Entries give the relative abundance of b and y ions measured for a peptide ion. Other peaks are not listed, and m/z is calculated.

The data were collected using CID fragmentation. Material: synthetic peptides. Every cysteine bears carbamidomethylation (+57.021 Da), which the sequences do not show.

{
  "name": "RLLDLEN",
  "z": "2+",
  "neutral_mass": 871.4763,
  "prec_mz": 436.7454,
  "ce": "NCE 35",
  "peak_mz": [740.430, 611.388, 498.303, 490.214, 383.277, 375.187, 370.719, 306.197, 270.192, 262.103, 133.061],
  "abundance": [999, 180, 50, 40, 70, 30, 40, 10, 10, 60, 180],
  "assignment": ["b6", "b5", "b4", "y4", "b3", "y3", "b6++", "b5++", "b2", "y2", "y1"]
}

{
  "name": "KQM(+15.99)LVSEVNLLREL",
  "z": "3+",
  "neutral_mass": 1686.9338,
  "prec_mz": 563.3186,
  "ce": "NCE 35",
  "peak_mz": [1045.535, 931.492, 856.525, 832.423, 780.427, 778.927, 757.457, 714.406, 703.381, 643.414, 636.355, 616.349, 586.338, 579.813, 536.803, 530.330, 523.271, 517.280, 466.250, 428.766, 417.246, 416.715, 379.232, 322.211, 308.678, 261.145],
  "abundance": [20, 40, 10, 90, 200, 999, 190, 509, 10, 90, 130, 100, 30, 290, 40, 410, 80, 30, 130, 40, 230, 20, 40, 20, 20, 40],
  "assignment": ["b9", "b8", "y7", "b7", "y13++", "b13++", "y6", "b12++", "b6", "y5", "b11++", "b5", "y10++", "b10++", "y9++", "y4", "b9++", "b4", "b8++", "y7++", "y3", "b7++", "y6++", "y5++", "b5++", "y2"]
}

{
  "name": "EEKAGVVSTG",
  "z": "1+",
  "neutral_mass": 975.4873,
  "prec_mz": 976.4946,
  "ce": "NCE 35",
  "peak_mz": [901.463, 847.452, 800.415, 718.409, 713.383, 614.314, 590.314, 519.277, 515.246, 462.256, 458.225, 387.187],
  "abundance": [797, 678, 392, 571, 999, 523, 143, 24, 95, 24, 178, 48],
  "assignment": ["b9", "y9", "b8", "y8", "b7", "b6", "y7", "y6", "b5", "y5", "b4", "b3"]
}

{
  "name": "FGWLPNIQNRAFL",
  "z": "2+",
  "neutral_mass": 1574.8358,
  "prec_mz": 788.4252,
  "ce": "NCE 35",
  "peak_mz": [1297.680, 1226.643, 1185.674, 1072.590, 1070.542, 975.537, 956.499, 861.494, 828.440, 748.410, 722.878, 715.356, 714.891, 686.380, 649.344, 620.352, 613.825, 601.313, 593.341, 536.799, 506.309, 504.261, 391.176, 279.170],
  "abundance": [40, 20, 90, 999, 10, 40, 50, 30, 60, 140, 529, 40, 180, 80, 160, 80, 20, 30, 130, 120, 30, 160, 250, 20],
  "assignment": ["b11", "b10", "y10", "y9", "b9", "y8", "b8", "y7", "b7", "y6", "b12++", "b6", "y12++", "y11++", "b11++", "y5", "b10++", "b5", "y10++", "y9++", "y4", "b4", "b3", "y2"]
}

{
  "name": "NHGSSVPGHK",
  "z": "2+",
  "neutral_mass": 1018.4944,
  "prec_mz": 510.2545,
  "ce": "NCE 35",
  "peak_mz": [873.396, 768.400, 736.337, 711.378, 679.316, 624.346, 582.263, 537.314, 483.195, 453.233, 438.246, 437.202, 396.163, 309.131, 291.635, 284.172, 252.109, 147.113],
  "abundance": [121, 999, 34, 138, 17, 52, 207, 34, 86, 258, 482, 138, 52, 52, 34, 34, 517, 17],
  "assignment": ["b9", "y8", "b8", "y7", "b7", "y6", "b6", "y5", "b5", "y9++", "y4", "b9++", "b4", "b3", "b6++", "y2", "b2", "y1"]
}